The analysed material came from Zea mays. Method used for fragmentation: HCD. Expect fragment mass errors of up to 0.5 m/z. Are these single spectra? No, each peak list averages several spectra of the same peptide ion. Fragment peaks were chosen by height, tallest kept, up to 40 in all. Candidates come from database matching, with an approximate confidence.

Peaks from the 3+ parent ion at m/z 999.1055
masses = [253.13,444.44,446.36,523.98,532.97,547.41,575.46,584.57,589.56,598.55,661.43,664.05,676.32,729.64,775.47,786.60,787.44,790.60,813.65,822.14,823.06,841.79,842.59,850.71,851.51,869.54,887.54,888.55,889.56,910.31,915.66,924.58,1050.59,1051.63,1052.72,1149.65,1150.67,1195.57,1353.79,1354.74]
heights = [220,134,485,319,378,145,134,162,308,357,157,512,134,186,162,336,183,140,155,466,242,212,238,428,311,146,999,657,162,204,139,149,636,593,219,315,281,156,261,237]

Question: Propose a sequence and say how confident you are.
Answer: DHASQHVSDSMMMNAGFVYPENTPTTK
Confidence: 99%

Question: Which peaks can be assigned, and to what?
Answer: b2 253.13, y8(2+) 444.44, y4 446.36, b10(2+) 532.97, y5 547.41, y10(2+) 575.46, b11(2+) 598.55, y6 661.43, b12(2+) 664.05, b6 676.32, b13(2+) 729.64, b7 775.47, b14(2+) 786.60, y7 790.60, b15(2+) 822.14, b16(2+) 850.71, y8-18 869.54, y8 887.54, y8 isotope 888.55, y9 1050.59, y10 1149.65, y10 isotope 1150.67, b11 1195.57, y12 1353.79, y12 isotope 1354.74